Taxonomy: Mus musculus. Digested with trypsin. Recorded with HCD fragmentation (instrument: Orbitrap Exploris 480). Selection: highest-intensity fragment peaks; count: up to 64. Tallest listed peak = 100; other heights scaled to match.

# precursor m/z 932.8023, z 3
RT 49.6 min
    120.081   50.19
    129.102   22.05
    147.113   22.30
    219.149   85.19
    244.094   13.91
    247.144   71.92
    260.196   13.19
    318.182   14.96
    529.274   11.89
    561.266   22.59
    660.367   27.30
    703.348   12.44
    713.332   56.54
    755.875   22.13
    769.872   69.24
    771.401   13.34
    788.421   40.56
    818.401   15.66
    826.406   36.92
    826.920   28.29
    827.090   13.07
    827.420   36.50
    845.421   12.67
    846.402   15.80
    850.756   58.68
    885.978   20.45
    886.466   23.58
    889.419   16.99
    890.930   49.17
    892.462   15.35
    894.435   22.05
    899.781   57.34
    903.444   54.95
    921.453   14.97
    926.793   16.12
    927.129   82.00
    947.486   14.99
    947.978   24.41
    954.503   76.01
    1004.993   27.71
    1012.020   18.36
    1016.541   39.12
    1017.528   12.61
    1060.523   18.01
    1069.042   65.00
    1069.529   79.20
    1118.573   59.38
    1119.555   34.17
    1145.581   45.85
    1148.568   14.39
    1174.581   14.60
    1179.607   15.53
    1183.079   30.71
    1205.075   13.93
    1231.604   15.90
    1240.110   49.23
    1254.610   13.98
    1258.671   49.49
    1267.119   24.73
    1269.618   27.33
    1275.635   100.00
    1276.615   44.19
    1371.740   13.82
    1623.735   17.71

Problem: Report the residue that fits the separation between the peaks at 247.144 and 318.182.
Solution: The gap amounts to 71.038; the matching residue is alanine (A) at residue mass 71.037.

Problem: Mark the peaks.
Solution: 120.081 -> Imm-F, 129.102 -> y1-H2O, 147.113 -> y1, 219.149 -> a2, 244.094 -> internal NE, 247.144 -> b2, 260.196 -> y2, 318.182 -> b3, 561.266 -> b5, 660.367 -> y6, 713.332 -> b12++, 769.872 -> b13++, 771.401 -> y7-NH3, 788.421 -> y7, 826.406 -> b14++, 850.756 -> y22+++, 885.978 -> y15++, 889.419 -> b8, 890.930 -> b15++, 899.781 -> y23+++, 903.444 -> y8, 926.793 -> parent-H2O+++, 927.129 -> parent-NH3+++, 947.486 -> b16++, 954.503 -> y16++, 1004.993 -> b17++, 1012.020 -> y17++, 1016.541 -> y9, 1060.523 -> b18-NH3++, 1069.042 -> y18++, 1118.573 -> y19++, 1119.555 -> b19++, 1145.581 -> y10, 1174.581 -> y20-NH3++, 1183.079 -> y20++, 1205.075 -> b21++, 1231.604 -> y21-NH3++, 1240.110 -> y21++, 1258.671 -> y11, 1267.119 -> y22-NH3++, 1275.635 -> y22++, 1371.740 -> y12

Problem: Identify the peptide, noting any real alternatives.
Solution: VFANEVNDHRDQIIELDQTGNQLK
Est. probability: 99%